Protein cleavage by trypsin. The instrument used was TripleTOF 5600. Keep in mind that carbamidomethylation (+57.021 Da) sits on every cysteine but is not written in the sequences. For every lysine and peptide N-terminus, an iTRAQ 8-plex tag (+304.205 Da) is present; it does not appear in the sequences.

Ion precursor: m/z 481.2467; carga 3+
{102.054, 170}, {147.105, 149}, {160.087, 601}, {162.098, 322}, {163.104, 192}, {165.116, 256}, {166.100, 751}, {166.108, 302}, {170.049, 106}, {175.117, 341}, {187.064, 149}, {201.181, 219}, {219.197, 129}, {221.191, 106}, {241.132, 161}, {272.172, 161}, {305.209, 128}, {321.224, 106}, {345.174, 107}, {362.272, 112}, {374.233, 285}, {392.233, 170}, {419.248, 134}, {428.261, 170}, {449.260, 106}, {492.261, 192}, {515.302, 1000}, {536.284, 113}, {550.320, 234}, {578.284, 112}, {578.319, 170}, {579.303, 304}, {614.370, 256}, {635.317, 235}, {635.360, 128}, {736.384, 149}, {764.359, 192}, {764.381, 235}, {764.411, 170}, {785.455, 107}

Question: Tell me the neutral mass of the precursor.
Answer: 1440.718 Da [(m/z − 1.00728) × 3].

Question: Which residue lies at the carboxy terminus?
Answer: R (arginine).

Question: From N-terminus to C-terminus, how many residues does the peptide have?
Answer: Its length is 11 residues.

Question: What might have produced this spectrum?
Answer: SGEGEVSGLM[+15.9949]R
Posterior probability: 99%

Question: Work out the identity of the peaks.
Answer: y1 at 175.117, y5 at 579.303, y6-CH4SO at 614.370, b5 at 764.381, a3 at 550.320, y4 at 492.261, imm(E) at 102.054, y4-CH4SO at 428.261, b3 at 578.319, a5 at 736.384, b2 at 449.260